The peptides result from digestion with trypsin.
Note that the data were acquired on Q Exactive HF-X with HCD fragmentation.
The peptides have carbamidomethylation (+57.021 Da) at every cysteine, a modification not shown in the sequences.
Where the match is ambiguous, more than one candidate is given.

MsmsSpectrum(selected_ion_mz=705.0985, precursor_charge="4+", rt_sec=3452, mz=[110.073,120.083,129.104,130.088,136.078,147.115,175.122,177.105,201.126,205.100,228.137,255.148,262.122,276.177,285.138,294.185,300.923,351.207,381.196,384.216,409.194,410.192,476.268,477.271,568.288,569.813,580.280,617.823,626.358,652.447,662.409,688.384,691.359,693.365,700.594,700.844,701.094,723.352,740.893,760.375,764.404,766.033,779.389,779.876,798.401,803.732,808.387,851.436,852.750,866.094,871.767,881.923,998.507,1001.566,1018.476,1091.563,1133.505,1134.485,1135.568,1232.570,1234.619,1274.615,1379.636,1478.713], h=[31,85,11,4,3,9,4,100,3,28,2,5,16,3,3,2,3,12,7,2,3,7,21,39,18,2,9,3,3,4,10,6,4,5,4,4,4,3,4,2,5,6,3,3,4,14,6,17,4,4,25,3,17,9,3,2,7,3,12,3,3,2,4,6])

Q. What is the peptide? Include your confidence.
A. {"GFGFIERENGDDVFVHFSAIGGDGFK": "99%"}

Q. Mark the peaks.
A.
110.073,immonium H
120.083,immonium F
129.104,y1-H2O
130.088,y1-NH3
147.115,y1
177.105,a2
205.100,b2
228.137,int IGG
262.122,b3
285.138,int HF
294.185,y2
351.207,y3
381.196,a4
409.194,b4
568.288,y11 2+
580.280,y6
617.823,y12 2+
691.359,y13 2+
693.365,y7
700.594,parent-H2O 4+
700.844,parent-NH3 4+
701.094,parent-NH3 4+ 13C
740.893,y14 2+
764.404,y8
766.033,y21 3+
798.401,y15 2+
803.732,y22 3+
851.436,y9
852.750,y23 3+
871.767,y24 3+
998.507,y10
1018.476,b18-H2O 2+
1135.568,y11

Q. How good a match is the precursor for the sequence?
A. The calculated value is m/z 705.0871, and the resulting error is +16.1 ppm.